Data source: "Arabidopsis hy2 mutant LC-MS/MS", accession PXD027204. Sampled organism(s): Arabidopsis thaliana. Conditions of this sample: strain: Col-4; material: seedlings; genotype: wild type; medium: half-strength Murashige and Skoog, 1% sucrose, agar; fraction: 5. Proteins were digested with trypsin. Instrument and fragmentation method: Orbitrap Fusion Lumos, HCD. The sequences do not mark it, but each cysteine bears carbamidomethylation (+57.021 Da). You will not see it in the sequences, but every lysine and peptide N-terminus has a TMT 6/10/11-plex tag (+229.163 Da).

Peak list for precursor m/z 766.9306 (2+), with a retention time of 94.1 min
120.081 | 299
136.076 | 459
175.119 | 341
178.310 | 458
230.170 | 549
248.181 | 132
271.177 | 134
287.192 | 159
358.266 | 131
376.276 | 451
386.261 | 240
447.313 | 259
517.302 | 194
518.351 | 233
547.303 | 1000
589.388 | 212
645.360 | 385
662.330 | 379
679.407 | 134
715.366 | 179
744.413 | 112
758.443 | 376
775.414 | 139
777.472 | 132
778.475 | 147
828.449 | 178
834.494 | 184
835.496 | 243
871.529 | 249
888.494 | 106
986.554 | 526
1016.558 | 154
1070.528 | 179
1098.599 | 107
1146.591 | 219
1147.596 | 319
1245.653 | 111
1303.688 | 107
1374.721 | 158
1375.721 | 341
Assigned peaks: y1 (175.119) | whole tag (230.170) | y2-NH3 (271.177) | b1 (287.192) | a2 (358.266) | b2 (386.261) | b3 (517.302) | y4 (547.303) | b4 (645.360) | y5 (662.330) | b5 (758.443) | y6 (775.414) | b6 (871.529) | y7 (888.494) | b7 (986.554) | y8 (1016.558) | b8 (1146.591) | y9 (1147.596) | b9 (1245.653)
Candidate peptides:
#1 GVMQILN(deam)CVIR (near certain)
PTMs: deamidation on N7 | Chemical formula: C63[13C]4H118N17[15N]O18S2 | Cleavages seen: 10 of 10 | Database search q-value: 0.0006 | Neutral mass: 1531.847 Da | Residues the ladder does not order: none